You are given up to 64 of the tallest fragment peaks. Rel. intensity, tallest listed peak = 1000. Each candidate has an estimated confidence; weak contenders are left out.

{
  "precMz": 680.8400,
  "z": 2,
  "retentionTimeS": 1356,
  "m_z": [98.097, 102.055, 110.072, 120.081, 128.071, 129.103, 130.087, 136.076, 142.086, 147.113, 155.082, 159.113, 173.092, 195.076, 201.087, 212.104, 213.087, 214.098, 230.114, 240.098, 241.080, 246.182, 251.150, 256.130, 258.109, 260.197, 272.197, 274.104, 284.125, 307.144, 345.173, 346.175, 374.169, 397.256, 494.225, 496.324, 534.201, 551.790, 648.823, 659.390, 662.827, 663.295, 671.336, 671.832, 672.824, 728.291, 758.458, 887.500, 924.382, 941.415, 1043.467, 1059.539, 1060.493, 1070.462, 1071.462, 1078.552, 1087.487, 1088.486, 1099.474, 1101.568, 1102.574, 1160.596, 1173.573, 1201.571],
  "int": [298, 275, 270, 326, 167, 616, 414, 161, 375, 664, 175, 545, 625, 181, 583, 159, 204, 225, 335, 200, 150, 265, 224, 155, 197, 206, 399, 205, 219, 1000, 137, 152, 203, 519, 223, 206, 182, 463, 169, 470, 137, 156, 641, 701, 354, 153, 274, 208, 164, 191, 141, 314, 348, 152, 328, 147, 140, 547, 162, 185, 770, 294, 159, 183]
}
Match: AETGDEVYVHLK
Est. probability: 0.99
Alternative assignments: none
Theoretical neutral mass: 1359.6670 Da
Error: -1.2 ppm
Cleavages seen: 9 of 11
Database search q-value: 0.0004
Precursor neutral mass: 1359.665 Da
Peak identities:
102.055,imm(E)
110.072,imm(H)
129.103,y1-H2O
130.087,y1-NH3
136.076,imm(Y)
147.113,y1
173.092,a2
201.087,b2
260.197,y2
274.104,int(TGD)
284.125,b3-H2O
397.256,y3
496.324,y4
659.390,y5
671.832,precursor-H2O^2
758.458,y6
887.500,y7
1059.539,y9
1160.596,y10

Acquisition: Species: Ursus arctos arctos. Conditions of this sample: material: blood plasma (EDTA); extract: 50K MWCO filter permeate. enzyme=trypsin. Instrument: Q Exactive HF, HCD.